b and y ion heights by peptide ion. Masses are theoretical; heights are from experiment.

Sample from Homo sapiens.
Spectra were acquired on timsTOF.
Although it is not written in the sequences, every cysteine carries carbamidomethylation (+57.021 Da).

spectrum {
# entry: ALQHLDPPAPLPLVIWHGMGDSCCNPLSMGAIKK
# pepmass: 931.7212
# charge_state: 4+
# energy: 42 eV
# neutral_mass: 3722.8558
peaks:
1637.744|0.173 y(15)
1475.234|0.148 y(27)^2+
1465.696|0.251 y(13)
1426.708|0.198 y(26)^2+
1391.189|0.317 y(25)^2+
1390.659|0.115 b(25)^2+
1342.663|0.226 y(24)^2+
1333.637|0.309 b(24)^2+
1286.121|0.457 y(23)^2+
1253.622|0.243 b(23)^2+
1237.594|0.465 y(22)^2+
1218.633|0.123 y(11)
1181.052|0.300 y(21)^2+
1153.636|0.263 b(11)
1131.518|0.568 y(20)^2+
1130.091|0.304 b(21)^2+
1074.976|0.325 y(19)^2+
1058.603|0.206 y(10)
1044.067|0.342 b(19)^2+
981.936|0.222 y(18)^2+
978.546|0.239 b(18)^2+
944.560|0.284 y(9)
943.500|0.263 b(9)
913.407|0.136 y(17)^2+
884.896|0.354 y(16)^2+
881.506|0.140 b(16)^2+
872.462|0.128 b(8)
847.507|0.502 y(8)
788.466|0.111 b(15)^2+
775.410|0.399 b(7)
734.423|0.432 y(7)
733.352|0.498 y(13)^2+
731.924|0.206 b(14)^2+
689.836|0.333 y(12)^2+
682.390|0.247 b(13)^2+
678.357|1.000 b(6)
647.391|0.638 y(6)
625.848|0.667 b(12)^2+
609.820|0.169 y(11)^2+
577.322|0.527 b(11)^2+
563.330|0.481 b(5)
520.780|0.539 b(10)^2+
516.350|0.173 y(5)
472.784|0.292 y(9)^2+
472.253|0.329 b(9)^2+
450.246|0.514 b(4)
436.735|0.519 b(8)^2+
388.292|0.276 y(3)
}

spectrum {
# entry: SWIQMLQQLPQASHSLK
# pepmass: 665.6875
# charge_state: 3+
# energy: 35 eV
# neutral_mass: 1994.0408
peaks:
1480.794|0.141 y(13)
1349.754|0.118 y(12)
1236.670|0.255 y(11)
1108.611|0.703 y(10)
1015.503|0.198 b(8)
980.552|0.401 y(9)
887.444|0.302 b(7)
867.468|0.802 y(8)
861.472|0.590 y(15)^2+
804.930|0.316 y(14)^2+
770.416|0.264 y(7)
759.386|0.472 b(6)
740.901|0.490 y(13)^2+
675.380|0.712 y(12)^2+
646.302|0.415 b(5)
642.357|0.892 y(6)
571.320|1.000 y(5)
515.261|0.434 b(4)
484.288|0.245 y(4)
434.238|1.000 y(8)^2+
387.203|0.406 b(3)
347.229|0.274 y(3)
274.119|0.703 b(2)
}

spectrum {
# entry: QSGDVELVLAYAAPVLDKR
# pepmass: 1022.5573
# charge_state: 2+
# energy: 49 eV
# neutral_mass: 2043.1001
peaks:
1103.621|0.667 y(10)
869.520|1.000 y(8)
828.410|0.690 b(8)
798.483|0.500 y(7)
531.325|0.726 y(4)
}

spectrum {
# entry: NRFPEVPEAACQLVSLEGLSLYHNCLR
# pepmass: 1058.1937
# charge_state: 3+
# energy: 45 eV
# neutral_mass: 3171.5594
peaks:
1361.663|0.459 y(11)
1237.623|0.431 b(22)^2+
1232.620|0.322 y(10)
1215.599|0.699 y(21)^2+
1102.551|0.541 y(19)^2+
1099.549|0.500 b(20)^2+
1062.515|0.390 y(8)
1056.033|0.596 b(19)^2+
1040.516|0.343 b(9)
1031.514|0.226 y(17)^2+
970.980|0.370 b(17)^2+
862.399|0.527 y(6)
840.436|0.431 b(7)
781.393|0.431 y(13)^2+
756.867|0.671 b(13)^2+
743.383|0.719 b(6)
644.315|0.507 b(5)
616.814|1.000 y(10)^2+
556.280|0.630 b(10)^2+
531.761|0.884 y(8)^2+
520.762|0.658 b(9)^2+
372.195|0.192 b(6)^2+
}

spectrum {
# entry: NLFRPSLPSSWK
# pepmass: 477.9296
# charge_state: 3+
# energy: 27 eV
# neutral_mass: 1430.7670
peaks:
1099.589|0.106 b(10)
1012.557|0.314 b(9)
901.478|0.362 y(8)
828.473|0.280 b(7)
717.393|0.324 y(6)
715.389|0.396 b(6)
659.369|0.889 y(11)^2+
604.309|0.517 y(5)
602.827|1.000 y(10)^2+
529.293|0.464 y(9)^2+
507.256|0.372 y(4)
420.224|0.643 y(3)
333.192|0.483 y(2)
302.658|0.744 y(5)^2+
}

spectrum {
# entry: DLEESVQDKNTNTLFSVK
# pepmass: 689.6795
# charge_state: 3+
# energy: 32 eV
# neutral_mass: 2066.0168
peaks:
1266.669|0.248 y(11)
1158.527|0.274 b(10)
1151.642|0.503 y(10)
1023.547|0.644 y(9)
976.502|0.663 y(17)^2+
919.960|0.783 y(16)^2+
911.429|0.764 b(16)^2+
909.504|0.427 y(8)
855.439|0.803 y(15)^2+
808.456|0.739 y(7)
801.362|0.376 b(7)
790.918|0.567 y(14)^2+
747.402|0.439 y(13)^2+
697.867|1.000 y(12)^2+
694.413|0.586 y(6)
687.313|0.561 b(12)^2+
633.838|0.357 y(11)^2+
630.291|0.828 b(11)^2+
593.366|0.599 y(5)
574.235|0.720 b(5)
487.203|0.892 b(4)
480.282|0.478 y(4)
455.256|0.624 y(8)^2+
358.161|0.490 b(3)
333.213|0.395 y(3)
229.118|0.783 b(2)
}

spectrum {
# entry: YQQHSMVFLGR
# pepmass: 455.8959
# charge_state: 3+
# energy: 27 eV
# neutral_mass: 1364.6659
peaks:
1021.456|0.248 b(8)
946.493|0.436 y(8)
874.388|0.151 b(7)
809.434|0.257 y(7)
775.319|0.211 b(6)
722.402|0.491 y(6)
644.279|0.229 b(5)
591.361|0.729 y(5)
557.247|0.216 b(4)
492.293|1.000 y(4)
473.750|0.472 y(8)^2+
437.697|0.422 b(7)^2+
420.188|0.725 b(3)
345.224|0.372 y(3)
292.129|0.395 b(2)
232.140|0.353 y(2)
}

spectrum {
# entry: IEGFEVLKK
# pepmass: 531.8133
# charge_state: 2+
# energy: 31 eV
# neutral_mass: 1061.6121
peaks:
949.535|0.261 y(8)
820.493|1.000 y(7)
788.419|0.152 b(7)
763.471|0.463 y(6)
675.335|0.119 b(6)
616.403|0.442 y(5)
576.266|0.075 b(5)
487.360|0.217 y(4)
447.224|0.382 b(4)
388.292|0.548 y(3)
300.155|0.320 b(3)
275.208|0.173 y(2)
243.134|0.261 b(2)
}

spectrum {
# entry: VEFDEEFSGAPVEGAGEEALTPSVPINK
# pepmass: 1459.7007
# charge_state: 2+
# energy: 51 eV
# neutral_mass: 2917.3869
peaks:
1354.721|0.266 y(13)
1111.458|0.219 b(10)
983.399|0.391 b(8)
968.578|0.260 y(9)
855.493|0.615 y(8)
754.446|1.000 y(7)
749.299|0.302 b(6)
471.293|0.533 y(4)
}

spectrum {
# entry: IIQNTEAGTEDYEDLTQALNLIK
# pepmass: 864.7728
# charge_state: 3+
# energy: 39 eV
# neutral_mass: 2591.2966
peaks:
1420.768|0.556 y(12)
1183.572|0.257 y(21)^2+
1172.543|0.465 b(11)
1128.662|0.451 y(10)
1062.521|0.375 y(19)^2+
1013.635|0.715 y(9)
928.473|0.333 b(9)
900.551|0.708 y(8)
799.504|0.771 y(7)
710.888|0.493 y(12)^2+
699.367|0.319 b(6)
671.445|0.854 y(6)
600.408|0.514 y(5)
487.324|0.257 y(4)
450.779|0.847 y(8)^2+
400.255|1.000 y(7)^2+
373.281|0.347 y(3)
}

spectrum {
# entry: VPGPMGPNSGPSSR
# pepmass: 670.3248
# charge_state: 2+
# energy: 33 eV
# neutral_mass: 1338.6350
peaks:
1143.521|0.439 y(12)
1086.500|0.493 y(11)
1078.499|0.399 b(12)
989.447|0.406 y(10)
894.414|0.250 b(10)
858.406|0.500 y(9)
801.385|0.473 y(8)
539.265|0.500 b(6)
503.257|0.426 y(5)
482.243|1.000 b(5)
446.236|0.831 y(4)
349.183|0.567 y(3)
}

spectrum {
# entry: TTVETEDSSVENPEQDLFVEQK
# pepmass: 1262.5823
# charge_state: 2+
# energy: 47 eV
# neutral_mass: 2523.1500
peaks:
1475.701|0.567 y(12)
1178.506|0.814 b(11)
1049.463|0.351 b(10)
1006.520|0.402 y(8)
776.331|0.619 b(7)
763.435|0.794 y(6)
650.351|1.000 y(5)
503.282|0.443 y(4)
431.214|0.670 b(4)
404.214|0.660 y(3)
275.171|0.969 y(2)
}